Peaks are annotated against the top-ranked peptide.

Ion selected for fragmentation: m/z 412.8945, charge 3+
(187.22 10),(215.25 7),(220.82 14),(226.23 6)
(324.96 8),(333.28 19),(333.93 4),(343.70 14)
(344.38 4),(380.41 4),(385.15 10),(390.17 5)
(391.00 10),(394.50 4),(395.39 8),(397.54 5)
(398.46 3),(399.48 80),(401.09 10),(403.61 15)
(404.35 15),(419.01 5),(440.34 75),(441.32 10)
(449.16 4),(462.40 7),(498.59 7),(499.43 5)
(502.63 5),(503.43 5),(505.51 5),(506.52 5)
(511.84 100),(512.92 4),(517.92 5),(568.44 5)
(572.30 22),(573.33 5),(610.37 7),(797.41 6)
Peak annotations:
440.34 y4+
220.82 y4++
568.44 y5+ +Q
333.28 y6++ +P
391.00 y7++ +D
498.59 y9++ +SQ
572.30 b5+
797.41 b7+ +PQ
399.48 b7++
441.32 y4+ isotope
573.33 b5+ isotope
Possible identities:
1. KLSQDPQPPAR 99%
Mods: none
Calculated mass: 1235.6622 Da
Share of listed intensity explained: 47%
Backbone bonds with an ion: 5 of 10
Measured neutral mass: 1235.662 Da
Order not shown by the fragments: K1-L2, S3-Q4, P8-R11

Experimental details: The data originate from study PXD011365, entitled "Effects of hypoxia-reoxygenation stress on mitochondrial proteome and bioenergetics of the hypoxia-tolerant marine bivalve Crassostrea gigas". The sample originates from Magallana gigas. Digested with trypsin. Method used for fragmentation: CID. Fragment masses are of low resolution, good to about 0.5 m/z.